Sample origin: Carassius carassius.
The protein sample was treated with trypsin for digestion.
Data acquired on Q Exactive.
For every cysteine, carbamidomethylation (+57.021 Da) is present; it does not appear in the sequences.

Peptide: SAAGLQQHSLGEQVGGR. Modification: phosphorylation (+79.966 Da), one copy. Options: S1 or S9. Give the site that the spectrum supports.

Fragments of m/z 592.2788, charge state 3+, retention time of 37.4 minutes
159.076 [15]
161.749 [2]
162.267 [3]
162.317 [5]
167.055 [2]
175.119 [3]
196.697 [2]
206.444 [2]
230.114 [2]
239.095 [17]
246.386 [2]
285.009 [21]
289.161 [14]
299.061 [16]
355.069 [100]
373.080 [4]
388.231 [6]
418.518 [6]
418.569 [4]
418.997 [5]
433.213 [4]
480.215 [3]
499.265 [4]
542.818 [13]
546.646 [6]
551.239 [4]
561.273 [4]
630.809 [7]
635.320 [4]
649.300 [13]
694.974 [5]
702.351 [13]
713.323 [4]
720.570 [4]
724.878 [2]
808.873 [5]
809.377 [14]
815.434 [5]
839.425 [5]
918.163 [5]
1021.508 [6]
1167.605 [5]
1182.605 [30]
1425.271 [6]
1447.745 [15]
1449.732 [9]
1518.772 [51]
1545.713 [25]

The site is S9, and the peptide is written SAAGLQQHS(ph)LGEQVGGR. Judged by b2 at 159.076, y15^2 at 808.873 and y14 at 1545.713, the fit is to S9 and not to S1.

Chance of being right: 99%
Fragment annotation: 175.119 (y1), 289.161 (y3), 388.231 (y4), 702.351 (y7), 815.434 (y8), 1545.713 (y14), 808.873 (y15^2), 159.076 (b2), 230.114 (b3), 499.265 (y5-NH3), 1021.508 (y10-H3PO4), 551.239 (y10-H2O^2), 1447.745 (y14-H3PO4), 1518.772 (y15-H3PO4)